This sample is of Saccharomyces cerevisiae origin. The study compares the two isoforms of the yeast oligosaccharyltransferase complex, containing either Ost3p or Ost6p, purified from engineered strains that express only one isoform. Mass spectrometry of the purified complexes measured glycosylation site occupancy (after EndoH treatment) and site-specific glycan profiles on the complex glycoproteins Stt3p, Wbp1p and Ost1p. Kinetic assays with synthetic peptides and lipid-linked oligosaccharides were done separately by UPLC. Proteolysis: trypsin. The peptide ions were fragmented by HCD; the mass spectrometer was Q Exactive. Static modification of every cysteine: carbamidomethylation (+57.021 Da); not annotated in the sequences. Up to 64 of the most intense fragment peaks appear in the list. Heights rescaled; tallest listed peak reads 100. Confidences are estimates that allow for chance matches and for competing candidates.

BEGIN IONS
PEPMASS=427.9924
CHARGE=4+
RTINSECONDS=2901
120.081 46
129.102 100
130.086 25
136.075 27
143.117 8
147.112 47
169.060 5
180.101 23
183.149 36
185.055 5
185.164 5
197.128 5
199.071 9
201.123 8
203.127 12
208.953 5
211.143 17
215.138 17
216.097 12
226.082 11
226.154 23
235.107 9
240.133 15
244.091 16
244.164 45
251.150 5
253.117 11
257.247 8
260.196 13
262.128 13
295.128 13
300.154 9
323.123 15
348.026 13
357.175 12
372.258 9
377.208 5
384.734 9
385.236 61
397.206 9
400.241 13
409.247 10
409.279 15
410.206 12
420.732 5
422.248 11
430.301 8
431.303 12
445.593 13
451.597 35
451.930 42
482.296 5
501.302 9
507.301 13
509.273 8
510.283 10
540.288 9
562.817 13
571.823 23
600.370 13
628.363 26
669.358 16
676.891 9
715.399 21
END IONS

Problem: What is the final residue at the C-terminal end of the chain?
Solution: K = lysine.

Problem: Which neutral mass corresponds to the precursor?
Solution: Subtract 1.00728 from the m/z and multiply the result by 4: 1707.940 Da.

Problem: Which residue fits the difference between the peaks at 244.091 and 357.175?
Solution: The gap equals 113.084 and corresponds to leucine or isoleucine (L/I), which has a residue mass of 113.084.

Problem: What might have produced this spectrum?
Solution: NELPLEGLKDVEKPK (prob. 0.99)

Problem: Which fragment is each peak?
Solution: y1-H2O at 129.102 | y1-NH3 at 130.086 | y1 at 147.112 | a2 at 216.097 | b2-H2O at 226.082 | y2-H2O at 226.154 | b2 at 244.091 | y2 at 244.164 | int LEG at 300.154 | b3 at 357.175 | y3 at 372.258 | int PLEG at 397.206 | y7^2+ at 422.248 | y12^3+ at 451.597 | y12^3+ M+1 at 451.930 | y4 at 501.302 | y9^2+ at 507.301 | y10-H2O^2+ at 562.817 | y10^2+ at 571.823 | y5 at 600.370 | y11^2+ at 628.363 | y12^2+ at 676.891 | y6 at 715.399

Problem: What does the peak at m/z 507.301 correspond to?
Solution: m/z 507.301 corresponds to y9^2+, i.e. the last 9 residues (GLKDVEKPK), charge 2+.

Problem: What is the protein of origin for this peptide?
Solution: 1-phosphatidylinositol 3-phosphate 5-kinase FAB1 (FAB1, P34756), residues 1526 to 1540.

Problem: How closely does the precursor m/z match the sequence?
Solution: theoretical_mz=427.9925; error=-0.1 ppm.